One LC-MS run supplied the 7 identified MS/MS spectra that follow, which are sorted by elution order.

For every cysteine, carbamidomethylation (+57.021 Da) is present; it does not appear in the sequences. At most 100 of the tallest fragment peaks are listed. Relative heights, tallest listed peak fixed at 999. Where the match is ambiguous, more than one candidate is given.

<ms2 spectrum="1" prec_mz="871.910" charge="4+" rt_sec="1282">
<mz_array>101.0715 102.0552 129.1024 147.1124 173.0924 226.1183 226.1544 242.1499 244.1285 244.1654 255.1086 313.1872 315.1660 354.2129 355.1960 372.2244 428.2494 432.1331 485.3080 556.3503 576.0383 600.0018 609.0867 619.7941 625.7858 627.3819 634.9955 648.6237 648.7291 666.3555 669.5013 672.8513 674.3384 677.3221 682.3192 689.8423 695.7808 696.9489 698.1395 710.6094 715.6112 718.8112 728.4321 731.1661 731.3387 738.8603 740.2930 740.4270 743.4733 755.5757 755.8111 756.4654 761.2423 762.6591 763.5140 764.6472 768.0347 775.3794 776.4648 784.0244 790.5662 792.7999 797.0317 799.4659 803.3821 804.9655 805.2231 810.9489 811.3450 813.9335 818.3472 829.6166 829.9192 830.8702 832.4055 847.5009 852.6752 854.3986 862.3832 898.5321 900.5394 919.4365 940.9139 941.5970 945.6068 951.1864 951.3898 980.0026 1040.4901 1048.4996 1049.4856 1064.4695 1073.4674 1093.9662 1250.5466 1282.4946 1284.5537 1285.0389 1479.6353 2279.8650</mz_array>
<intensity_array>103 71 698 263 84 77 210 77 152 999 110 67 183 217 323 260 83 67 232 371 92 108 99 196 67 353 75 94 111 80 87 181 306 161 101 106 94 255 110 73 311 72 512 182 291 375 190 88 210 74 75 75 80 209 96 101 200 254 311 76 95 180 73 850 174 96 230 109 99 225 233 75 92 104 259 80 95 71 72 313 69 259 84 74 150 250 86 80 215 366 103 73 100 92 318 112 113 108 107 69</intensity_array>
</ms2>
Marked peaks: 101.0715 -> imm(Q), 102.0552 -> imm(E), 129.1024 -> y1-H2O, 147.1124 -> y1, 173.0924 -> internal AT, 226.1183 -> internal QP, 226.1544 -> y2-H2O, 242.1499 -> internal IQ, 244.1285 -> internal ATA, 244.1654 -> y2, 313.1872 -> internal AIQ, 315.1660 -> internal ATAA, 354.2129 -> y3-H2O, 355.1960 -> y3-NH3, 372.2244 -> y3, 485.3080 -> y4, 556.3503 -> y5, 625.7858 -> b12++, 627.3819 -> y6, 674.3384 -> b6, 728.4321 -> y7, 775.3794 -> b7, 784.0244 -> y25+++, 799.4659 -> y8, 813.9335 -> y17-NH3++, 818.3472 -> b17-H2O++, 832.4055 -> b8, 898.5321 -> y9, 919.4365 -> b9, 1048.4996 -> b10, 1250.5466 -> b12, 1285.0389 -> b27-H2O++, 1479.6353 -> b15
Possible sequences:
- SSLRETTGSESDGGDSSSTKSEGAN[Deamidated]GTVATAAIQPK | 90%

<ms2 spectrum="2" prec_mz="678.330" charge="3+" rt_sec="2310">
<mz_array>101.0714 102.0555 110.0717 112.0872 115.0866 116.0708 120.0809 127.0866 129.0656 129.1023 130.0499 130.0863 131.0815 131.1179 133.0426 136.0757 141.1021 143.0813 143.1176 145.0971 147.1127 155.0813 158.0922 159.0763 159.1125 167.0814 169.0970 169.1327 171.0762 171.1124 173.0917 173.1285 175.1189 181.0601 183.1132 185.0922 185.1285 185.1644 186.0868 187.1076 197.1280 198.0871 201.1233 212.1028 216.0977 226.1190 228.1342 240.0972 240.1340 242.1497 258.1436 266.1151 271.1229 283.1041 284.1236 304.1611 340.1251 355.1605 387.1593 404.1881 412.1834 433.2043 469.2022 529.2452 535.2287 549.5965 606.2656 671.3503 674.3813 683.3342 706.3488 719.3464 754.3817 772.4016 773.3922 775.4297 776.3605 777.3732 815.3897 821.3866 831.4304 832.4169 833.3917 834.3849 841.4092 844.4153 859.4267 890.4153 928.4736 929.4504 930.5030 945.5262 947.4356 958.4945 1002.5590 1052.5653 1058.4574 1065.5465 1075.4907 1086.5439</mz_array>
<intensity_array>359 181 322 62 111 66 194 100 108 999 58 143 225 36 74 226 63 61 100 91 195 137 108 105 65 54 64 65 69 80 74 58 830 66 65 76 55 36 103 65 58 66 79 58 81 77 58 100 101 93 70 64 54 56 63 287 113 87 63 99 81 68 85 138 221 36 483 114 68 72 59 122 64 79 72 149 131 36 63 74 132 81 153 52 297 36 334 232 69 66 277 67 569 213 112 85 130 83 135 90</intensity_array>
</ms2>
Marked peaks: 101.0714 -> imm(Q), 102.0555 -> imm(E), 112.0872 -> imm(R-NH3), 131.0815 -> a2, 158.0922 -> y1-NH3, 159.0763 -> b2, 175.1189 -> y1, 186.0868 -> internal AGG, 198.0871 -> b3-H2O, 216.0977 -> b3, 228.1342 -> internal GGL, 242.1497 -> internal GLA, 387.1593 -> y3-NH3, 404.1881 -> y3, 529.2452 -> y11-H2O++, 535.2287 -> y4, 606.2656 -> y5, 671.3503 -> b7, 719.3464 -> y6, 754.3817 -> b8-H2O, 772.4016 -> b8, 831.4304 -> a9, 833.3917 -> y8, 841.4092 -> b9-H2O, 859.4267 -> b9, 890.4153 -> y9, 929.4504 -> y19-NH3++, 930.5030 -> a10, 947.4356 -> y10, 958.4945 -> b10, 1058.4574 -> y11-NH3, 1075.4907 -> y11, 1086.5439 -> b11
Possible sequences:
- SAGGRLETSVQGGGGLAMNDR | 99%

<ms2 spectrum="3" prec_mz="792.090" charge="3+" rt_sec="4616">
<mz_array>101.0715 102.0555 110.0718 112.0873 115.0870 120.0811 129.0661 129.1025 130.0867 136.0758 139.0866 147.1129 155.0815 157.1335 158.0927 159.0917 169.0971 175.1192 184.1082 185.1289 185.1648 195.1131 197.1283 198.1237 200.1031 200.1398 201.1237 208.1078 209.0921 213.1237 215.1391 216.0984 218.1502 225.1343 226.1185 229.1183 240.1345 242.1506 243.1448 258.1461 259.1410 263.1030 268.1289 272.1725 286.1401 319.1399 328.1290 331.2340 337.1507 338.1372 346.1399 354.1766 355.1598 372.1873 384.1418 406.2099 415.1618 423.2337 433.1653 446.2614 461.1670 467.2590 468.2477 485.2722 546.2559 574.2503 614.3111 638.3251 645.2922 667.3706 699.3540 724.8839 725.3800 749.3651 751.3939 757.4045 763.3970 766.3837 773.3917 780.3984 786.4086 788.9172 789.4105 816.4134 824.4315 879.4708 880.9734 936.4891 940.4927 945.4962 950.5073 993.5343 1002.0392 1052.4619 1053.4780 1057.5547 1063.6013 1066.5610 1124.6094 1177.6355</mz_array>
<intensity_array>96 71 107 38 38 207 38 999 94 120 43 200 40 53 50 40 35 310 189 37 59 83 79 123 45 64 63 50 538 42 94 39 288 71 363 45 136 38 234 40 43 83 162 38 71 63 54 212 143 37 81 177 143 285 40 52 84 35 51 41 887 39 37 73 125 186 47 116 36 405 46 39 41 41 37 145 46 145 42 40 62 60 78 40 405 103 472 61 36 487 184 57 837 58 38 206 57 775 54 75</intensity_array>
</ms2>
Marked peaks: 101.0715 -> imm(Q), 102.0555 -> imm(E), 112.0873 -> imm(R-NH3), 120.0811 -> imm(F), 157.1335 -> internal IA-CO, 158.0927 -> y1-NH3, 175.1192 -> y1, 185.1289 -> internal IA, 200.1031 -> internal AQ, 216.0984 -> internal QS, 225.1343 -> b2-H2O, 226.1185 -> b2-NH3, 240.1345 -> internal KE-H2O, 242.1506 -> internal IQ, 243.1448 -> b2, 258.1461 -> internal KE, 259.1410 -> y2-NH3, 354.1766 -> b3-H2O, 355.1598 -> b3-NH3, 372.1873 -> b3, 406.2099 -> y3-NH3, 423.2337 -> y3, 467.2590 -> b4-H2O, 468.2477 -> b4-NH3, 485.2722 -> b4, 614.3111 -> b5, 638.3251 -> y5, 667.3706 -> y11++, 724.8839 -> y12++, 725.3800 -> y12++ isotope, 749.3651 -> y6-NH3, 766.3837 -> y6, 780.3984 -> y13-NH3++, 786.4086 -> precursor-NH3+++, 788.9172 -> y13++, 824.4315 -> y14++, 879.4708 -> y7, 880.9734 -> y15++, 936.4891 -> y16-H2O++, 945.4962 -> y16++, 950.5073 -> y8, 993.5343 -> y17-NH3++, 1002.0392 -> y17++, 1057.5547 -> y18-H2O++, 1066.5610 -> y18++, 1177.6355 -> y10
Possible sequences:
- NKELEIAQDRNIAIQSQFTR | 99%

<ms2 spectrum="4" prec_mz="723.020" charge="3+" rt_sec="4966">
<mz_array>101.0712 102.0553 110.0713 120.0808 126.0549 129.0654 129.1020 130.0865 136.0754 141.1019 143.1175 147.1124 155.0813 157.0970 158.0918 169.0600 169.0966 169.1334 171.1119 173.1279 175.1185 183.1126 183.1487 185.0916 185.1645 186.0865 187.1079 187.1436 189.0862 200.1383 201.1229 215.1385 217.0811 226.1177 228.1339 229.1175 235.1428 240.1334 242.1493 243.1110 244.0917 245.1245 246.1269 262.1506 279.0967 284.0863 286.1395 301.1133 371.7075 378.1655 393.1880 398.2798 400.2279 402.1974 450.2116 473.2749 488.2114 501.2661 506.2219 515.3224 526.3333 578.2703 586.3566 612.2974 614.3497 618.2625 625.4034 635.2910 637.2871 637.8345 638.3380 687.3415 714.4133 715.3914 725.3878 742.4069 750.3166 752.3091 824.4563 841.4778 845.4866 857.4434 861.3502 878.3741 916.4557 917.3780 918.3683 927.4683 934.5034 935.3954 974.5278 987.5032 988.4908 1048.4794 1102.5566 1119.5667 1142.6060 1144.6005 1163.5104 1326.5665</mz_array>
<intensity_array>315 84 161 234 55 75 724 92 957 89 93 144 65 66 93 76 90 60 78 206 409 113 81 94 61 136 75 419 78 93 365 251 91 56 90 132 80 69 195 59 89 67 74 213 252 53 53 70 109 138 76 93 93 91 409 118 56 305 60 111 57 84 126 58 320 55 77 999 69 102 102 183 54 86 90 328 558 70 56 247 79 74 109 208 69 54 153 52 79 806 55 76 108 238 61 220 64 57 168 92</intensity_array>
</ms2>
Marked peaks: 101.0712 -> imm(Q), 102.0553 -> imm(E), 129.1020 -> internal GV-CO, 136.0754 -> imm(Y), 143.1175 -> internal LG-CO, 157.0970 -> internal GV, 158.0918 -> y1-NH3, 171.1119 -> internal LG, 175.1185 -> y1, 186.0865 -> internal GQ, 189.0862 -> a2, 200.1383 -> internal QV-CO, 201.1229 -> internal DL-CO, 217.0811 -> b2, 228.1339 -> internal QV, 229.1175 -> internal DL, 242.1493 -> internal IQ, 244.0917 -> internal QD, 245.1245 -> y2-NH3, 262.1506 -> y2, 279.0967 -> internal YD, 286.1395 -> internal DLG, 301.1133 -> internal GQD, 371.7075 -> b7++, 378.1655 -> internal VYD, 393.1880 -> y3, 402.1974 -> b4, 450.2116 -> y4, 501.2661 -> b5, 506.2219 -> internal QVYD, 578.2703 -> y5, 586.3566 -> a6, 614.3497 -> b6, 618.2625 -> y6-NH3, 635.2910 -> y6, 714.4133 -> a7, 725.3878 -> b7-NH3, 742.4069 -> b7, 750.3166 -> y7, 824.4563 -> b8-NH3, 841.4778 -> b8, 861.3502 -> y8-NH3, 878.3741 -> y8, 917.3780 -> y9-H2O, 918.3683 -> y9-NH3, 935.3954 -> y9, 987.5032 -> b9-NH3, 1048.4794 -> y10, 1119.5667 -> b10, 1163.5104 -> y11, 1326.5665 -> y12
Possible sequences:
- SEKGVIQVYDLGQDGQGMSR | 99%

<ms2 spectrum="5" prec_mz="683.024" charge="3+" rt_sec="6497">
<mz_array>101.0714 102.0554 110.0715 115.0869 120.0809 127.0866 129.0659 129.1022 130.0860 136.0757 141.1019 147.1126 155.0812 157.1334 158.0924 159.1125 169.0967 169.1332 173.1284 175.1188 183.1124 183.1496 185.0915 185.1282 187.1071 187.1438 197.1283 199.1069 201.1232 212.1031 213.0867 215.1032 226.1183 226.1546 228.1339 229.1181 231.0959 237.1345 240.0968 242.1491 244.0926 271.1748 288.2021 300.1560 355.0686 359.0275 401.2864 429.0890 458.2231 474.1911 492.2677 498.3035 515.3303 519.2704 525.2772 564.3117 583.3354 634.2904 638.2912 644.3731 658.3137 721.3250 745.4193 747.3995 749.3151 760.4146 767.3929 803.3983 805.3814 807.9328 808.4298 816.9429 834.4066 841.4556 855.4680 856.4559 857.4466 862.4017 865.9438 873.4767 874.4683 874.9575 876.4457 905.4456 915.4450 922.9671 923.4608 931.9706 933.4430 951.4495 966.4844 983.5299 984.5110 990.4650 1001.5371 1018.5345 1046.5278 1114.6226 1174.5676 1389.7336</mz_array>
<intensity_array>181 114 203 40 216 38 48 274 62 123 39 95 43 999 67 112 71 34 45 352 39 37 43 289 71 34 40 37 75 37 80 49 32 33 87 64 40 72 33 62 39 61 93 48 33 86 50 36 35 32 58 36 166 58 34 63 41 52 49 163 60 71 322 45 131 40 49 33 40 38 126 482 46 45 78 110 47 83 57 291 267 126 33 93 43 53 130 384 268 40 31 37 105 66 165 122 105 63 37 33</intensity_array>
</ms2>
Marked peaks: 101.0714 -> imm(Q), 102.0554 -> imm(E), 120.0809 -> imm(F), 157.1334 -> a2, 158.0924 -> y1-NH3, 175.1188 -> y1, 185.1282 -> b2, 201.1232 -> internal LD-CO, 213.0867 -> internal TE-H2O, 228.1339 -> internal NI, 229.1181 -> internal LD, 231.0959 -> internal TE, 242.1491 -> internal QI, 244.0926 -> internal EN, 271.1748 -> y2-NH3, 288.2021 -> y2, 300.1560 -> b3, 401.2864 -> y3, 458.2231 -> b8-H2O++, 474.1911 -> internal DDSR, 492.2677 -> y8-H2O++, 498.3035 -> y4-NH3, 515.3303 -> y4, 519.2704 -> internal SRFQ, 644.3731 -> y5, 658.3137 -> b6, 745.4193 -> y6, 805.3814 -> b7, 807.9328 -> y13-H2O++, 808.4298 -> y13-NH3++, 816.9429 -> y13++, 855.4680 -> y7-H2O, 856.4559 -> y7-NH3, 865.9438 -> y14-NH3++, 873.4767 -> y7, 905.4456 -> a8, 922.9671 -> y15-H2O++, 923.4608 -> y15-NH3++, 931.9706 -> y15++, 933.4430 -> b8, 983.5299 -> y8-H2O, 984.5110 -> y8-NH3, 1001.5371 -> y8, 1018.5345 -> a9, 1046.5278 -> b9, 1114.6226 -> y9, 1389.7336 -> y11
Possible sequences:
- ALDDSRFQIQQTENIIR | 99%

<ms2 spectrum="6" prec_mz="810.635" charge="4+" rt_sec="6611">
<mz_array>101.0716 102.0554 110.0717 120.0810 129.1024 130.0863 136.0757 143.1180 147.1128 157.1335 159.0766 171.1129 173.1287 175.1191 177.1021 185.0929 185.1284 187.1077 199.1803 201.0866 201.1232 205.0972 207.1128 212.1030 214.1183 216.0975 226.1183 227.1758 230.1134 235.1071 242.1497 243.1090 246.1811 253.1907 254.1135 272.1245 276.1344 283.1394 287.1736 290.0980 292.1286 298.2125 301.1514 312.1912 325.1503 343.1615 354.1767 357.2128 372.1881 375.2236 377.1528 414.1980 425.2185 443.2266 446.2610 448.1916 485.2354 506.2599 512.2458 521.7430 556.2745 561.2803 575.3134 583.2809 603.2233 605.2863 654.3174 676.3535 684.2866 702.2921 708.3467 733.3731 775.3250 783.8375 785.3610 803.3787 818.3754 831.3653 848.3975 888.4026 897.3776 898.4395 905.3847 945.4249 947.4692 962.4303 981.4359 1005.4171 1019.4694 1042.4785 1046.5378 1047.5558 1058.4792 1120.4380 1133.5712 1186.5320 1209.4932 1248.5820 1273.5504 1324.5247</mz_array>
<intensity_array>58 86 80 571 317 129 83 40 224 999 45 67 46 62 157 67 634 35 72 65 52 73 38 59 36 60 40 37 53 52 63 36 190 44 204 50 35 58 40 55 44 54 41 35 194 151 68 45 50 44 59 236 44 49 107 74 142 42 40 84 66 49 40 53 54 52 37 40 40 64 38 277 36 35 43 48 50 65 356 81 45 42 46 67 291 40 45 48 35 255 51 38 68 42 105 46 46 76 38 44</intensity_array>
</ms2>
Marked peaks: 101.0716 -> imm(Q), 102.0554 -> imm(E), 120.0810 -> imm(F), 129.1024 -> y1-H2O, 130.0863 -> y1-NH3, 143.1180 -> internal LG-CO, 147.1128 -> y1, 157.1335 -> a2, 159.0766 -> internal GT, 171.1129 -> internal LG, 173.1287 -> internal VT-CO, 177.1021 -> internal GF-CO, 185.1284 -> b2, 187.1077 -> internal SV, 199.1803 -> internal LL-CO, 201.0866 -> internal EA, 201.1232 -> internal VT, 205.0972 -> internal GF, 207.1128 -> internal FS-CO, 227.1758 -> internal LL, 235.1071 -> internal FS, 243.1090 -> internal NQ, 246.1811 -> y2, 272.1245 -> internal VN[Deamidated]G, 290.0980 -> internal SSD, 292.1286 -> internal GFS, 298.2125 -> b3, 357.2128 -> y3-H2O, 375.2236 -> y3, 446.2610 -> y4, 733.3731 -> y7, 831.3653 -> y8-NH3, 848.3975 -> y8, 947.4692 -> y9, 962.4303 -> y26+++, 981.4359 -> y27+++, 1046.5378 -> y10, 1133.5712 -> y11
Possible sequences:
- ALLGFSSDVTDREDDKNQDSVVN[Deamidated]GTEAEVK | 99%

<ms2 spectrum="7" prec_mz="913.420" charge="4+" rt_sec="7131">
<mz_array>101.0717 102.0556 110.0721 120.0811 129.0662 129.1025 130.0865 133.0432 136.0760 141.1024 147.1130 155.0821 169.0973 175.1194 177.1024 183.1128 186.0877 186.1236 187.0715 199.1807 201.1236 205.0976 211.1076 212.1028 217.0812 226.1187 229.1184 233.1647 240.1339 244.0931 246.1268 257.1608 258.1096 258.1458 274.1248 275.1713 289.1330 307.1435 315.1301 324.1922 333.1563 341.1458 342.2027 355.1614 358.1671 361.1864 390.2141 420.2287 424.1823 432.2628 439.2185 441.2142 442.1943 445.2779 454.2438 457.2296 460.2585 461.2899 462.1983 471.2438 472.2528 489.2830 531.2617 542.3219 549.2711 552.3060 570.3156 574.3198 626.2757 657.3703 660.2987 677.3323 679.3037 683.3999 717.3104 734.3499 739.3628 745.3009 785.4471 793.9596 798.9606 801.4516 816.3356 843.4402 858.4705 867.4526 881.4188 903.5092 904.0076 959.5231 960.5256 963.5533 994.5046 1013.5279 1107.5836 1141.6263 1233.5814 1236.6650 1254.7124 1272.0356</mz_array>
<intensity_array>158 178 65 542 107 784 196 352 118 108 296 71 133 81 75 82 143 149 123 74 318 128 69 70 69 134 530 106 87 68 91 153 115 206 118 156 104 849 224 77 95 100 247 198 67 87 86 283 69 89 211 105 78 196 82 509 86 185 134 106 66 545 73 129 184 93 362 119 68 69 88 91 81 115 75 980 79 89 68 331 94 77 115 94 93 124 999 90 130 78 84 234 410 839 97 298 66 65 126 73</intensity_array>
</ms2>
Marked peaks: 101.0717 -> imm(Q), 102.0556 -> imm(E), 120.0811 -> imm(F), 129.1025 -> y1-H2O, 130.0865 -> y1-NH3, 133.0432 -> imm(C(cam)), 136.0760 -> imm(Y), 147.1130 -> y1, 169.0973 -> b2-NH3, 186.0877 -> internal AGG, 186.1236 -> b2, 226.1187 -> b3-NH3, 244.0931 -> internal GGE, 258.1096 -> internal AGE, 289.1330 -> y2-H2O, 307.1435 -> y2, 315.1301 -> internal GQE, 333.1563 -> internal FGQ, 355.1614 -> internal PAGE, 390.2141 -> b4, 420.2287 -> y3, 432.2628 -> internal KGFV, 441.2142 -> y7++, 442.1943 -> internal PAGES, 457.2296 -> b10-NH3++, 461.2899 -> a5, 462.1983 -> internal FGQE, 472.2528 -> b5-NH3, 489.2830 -> b5, 531.2617 -> y4-H2O, 549.2711 -> y4, 657.3703 -> b7, 660.2987 -> y5-NH3, 677.3323 -> y5, 734.3499 -> y6, 843.4402 -> b9, 881.4188 -> y7, 994.5046 -> y8, 1107.5836 -> y9, 1233.5814 -> b13, 1272.0356 -> b25++
Possible sequences:
- GKGFVPAGESSSEAGGENYKDADECLLFGQEICK at M+1 | 90%

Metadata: The biological material was derived from Homo sapiens. The sample: material: peripheral blood mononuclear cells; treatment: inflammatory stimulation; extract: nuclear proteins; method: Q Exactive LC-MS/MS. Proteolytic enzyme: trypsin. Fragmented using HCD.